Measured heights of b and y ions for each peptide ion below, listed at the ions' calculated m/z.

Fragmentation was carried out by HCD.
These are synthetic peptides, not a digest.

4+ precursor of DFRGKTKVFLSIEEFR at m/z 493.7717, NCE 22
175.1190, 9.8 y1; 226.1186, 9.5 y3^2; 290.6399, 10.0 y4^2
322.1874, 12.7 y2; 347.1819, 14.3 y5^2; 390.6980, 5.4 y6^2
398.2328, 11.2 b10^3; 427.2434, 13.6 b11^3; 451.2299, 42.0 y3
464.9381, 8.3 b12^3; 507.9523, 16.6 b13^3; 540.3035, 6.6 b9^2
550.9665, 4.9 b14^3; 570.3084, 2.8 y9^2; 580.2725, 88.2 y4
596.8455, 15.1 b10^2; 640.3615, 100.0 b11^2; 693.3566, 11.8 y5
696.9036, 31.8 b12^2; 761.4248, 6.9 b13^2; 780.3887, 6.6 y6

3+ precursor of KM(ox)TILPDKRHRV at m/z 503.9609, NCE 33
118.0863, 0.9 y1; 274.1874, 0.4 y2; 276.1376, 1.8 b2
284.1773, 0.4 y4^2; 348.2248, 100.0 y5^2; 377.1853, 0.6 b3
411.2463, 2.1 y3; 454.2647, 3.3 y7^2; 472.2677, 0.8 b8^2
490.2694, 1.7 b4; 510.8067, 3.5 y8^2; 567.3474, 5.3 y4
567.3488, 5.3 y9^2; 603.3535, 3.1 b5; 617.8726, 24.6 y10^2
691.3903, 17.0 y11^2; 695.4423, 0.7 y5; 815.4332, 9.4 b7
907.5220, 0.5 y7

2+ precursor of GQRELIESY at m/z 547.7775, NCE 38
182.0812, 100.0 y1; 186.0873, 2.2 b2; 269.1132, 30.2 y2
342.1884, 3.8 b3; 471.2310, 12.5 b4; 584.3151, 29.5 b5
697.3992, 23.8 b6; 826.4418, 34.4 b7; 913.4738, 7.6 b8

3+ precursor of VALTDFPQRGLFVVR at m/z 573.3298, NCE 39
171.1128, 28.5 b2; 175.1190, 31.8 y1; 274.1874, 2.7 y2
284.1969, 2.1 b3; 373.2558, 1.7 y3; 423.7690, 1.7 y7^2
487.7983, 1.1 y8^2; 520.3242, 3.7 y4; 536.3247, 18.4 y9^2
609.8589, 100.0 y10^2; 633.4083, 0.8 y5; 667.3724, 15.3 y11^2
690.4297, 9.8 y6; 717.8962, 27.7 y12^2; 722.9010, 2.4 b13^2
774.4383, 30.1 y13^2; 809.9568, 22.7 y14^2; 1028.5524, 0.8 b9
1345.7263, 1.5 b12

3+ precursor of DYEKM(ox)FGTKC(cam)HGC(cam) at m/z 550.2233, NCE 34
179.0485, 100.0 y1; 236.0699, 64.2 y2; 279.0975, 33.6 b2
331.1309, 6.2 y5^2; 342.1389, 1.1 b5^2; 373.1289, 23.8 y3
381.6547, 6.6 y6^2; 408.1401, 7.4 b3; 410.1654, 8.3 y7^2
483.6996, 7.6 y8^2; 533.1595, 18.4 y4; 536.2351, 5.6 b4
557.2173, 12.8 y9^2; 621.2648, 21.7 y10^2; 638.7704, 0.8 b10^2
661.2545, 11.5 y5; 683.2705, 4.2 b5; 685.7861, 24.9 y11^2
707.2999, 3.2 b11^2; 735.8107, 4.5 b12^2; 762.3022, 6.6 y6
767.3178, 2.4 y12^2; 819.3236, 12.2 y7; 830.3389, 0.8 b6
887.3604, 0.7 b7; 966.3920, 9.1 y8; 1113.4275, 2.0 y9

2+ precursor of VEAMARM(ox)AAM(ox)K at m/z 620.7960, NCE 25
147.1128, 19.1 y1; 229.1183, 31.0 b2; 294.1482, 23.6 y2
300.1554, 14.6 b3; 365.1853, 11.5 y3; 436.2224, 5.4 y4
471.2219, 13.0 y8^2; 474.2255, 10.0 b9^2; 506.7405, 100.0 y9^2
547.7432, 13.3 b10^2; 571.2618, 17.0 y10^2; 739.3589, 8.2 y6
810.3961, 11.2 y7; 876.4066, 10.5 b8; 941.4365, 4.9 y8
947.4437, 29.7 b9; 1012.4736, 17.7 y9; 1094.4791, 26.9 b10

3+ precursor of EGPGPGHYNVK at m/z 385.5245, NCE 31
147.1128, 33.3 y1; 246.1812, 8.2 y2; 330.6768, 17.5 y5^2
359.1876, 20.2 y6^2; 360.2242, 6.9 y3; 407.7140, 66.8 y7^2
436.2247, 100.0 y8^2; 484.7511, 16.7 y9^2; 523.2875, 19.2 y4
660.3464, 10.1 y5; 717.3679, 26.6 y6; 814.4206, 7.3 y7

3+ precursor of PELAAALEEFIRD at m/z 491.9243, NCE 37
134.0448, 35.4 y1; 227.1026, 74.7 b2; 290.1459, 64.3 y2
340.1867, 53.9 b3; 403.2299, 70.0 y3; 411.2238, 70.8 b4
482.2609, 69.2 b5; 550.2984, 73.7 y4; 553.2980, 91.8 b6
679.3409, 100.0 y5; 808.3835, 57.2 y6

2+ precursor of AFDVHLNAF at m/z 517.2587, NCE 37
166.0863, 100.0 y1; 219.1128, 21.9 b2; 334.1397, 30.3 b3
433.2082, 4.0 b4; 570.2671, 28.6 b5; 601.3093, 16.0 y5
683.3511, 27.9 b6; 700.3777, 4.5 y6; 797.3940, 23.9 b7
815.4046, 12.5 y7; 868.4312, 7.2 b8; 962.4730, 1.9 y8

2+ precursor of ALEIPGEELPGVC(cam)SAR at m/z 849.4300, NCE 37
175.1190, 8.6 y1; 185.1284, 100.0 b2; 246.1561, 2.1 y2
314.1711, 51.8 b3; 333.1881, 3.4 y3; 427.2551, 1.2 b4
493.2188, 6.5 y4; 592.2872, 2.1 y5; 636.3061, 2.8 y12^2
649.3086, 5.5 y6; 710.3719, 0.4 b7; 746.3614, 81.1 y7
839.4146, 0.5 b8; 859.4454, 22.3 y8; 988.4880, 14.1 y9
1117.5306, 5.1 y10; 1174.5521, 16.3 y11; 1271.6049, 99.4 y12
1384.6890, 2.3 y13; 1513.7316, 1.1 y14

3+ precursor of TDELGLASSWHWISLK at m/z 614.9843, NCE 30
147.1128, 22.5 y1; 217.0819, 84.4 b2; 260.1969, 7.9 y2
346.1245, 58.8 b3; 347.2289, 32.6 y3; 459.2086, 6.3 b4
460.3130, 14.7 y4; 485.2689, 2.5 y7^2; 528.7849, 9.5 y8^2
572.3009, 24.3 y9^2; 607.8195, 41.4 y10^2; 646.3923, 13.7 y5
664.3615, 18.2 y11^2; 692.8723, 100.0 y12^2; 749.4142, 41.2 y13^2
783.4512, 17.0 y6; 813.9355, 17.8 y14^2; 871.4490, 13.5 y15^2
969.5305, 10.2 y7; 1056.5625, 26.3 y8; 1143.5946, 21.5 y9
1214.6317, 19.3 y10; 1384.7372, 3.4 y12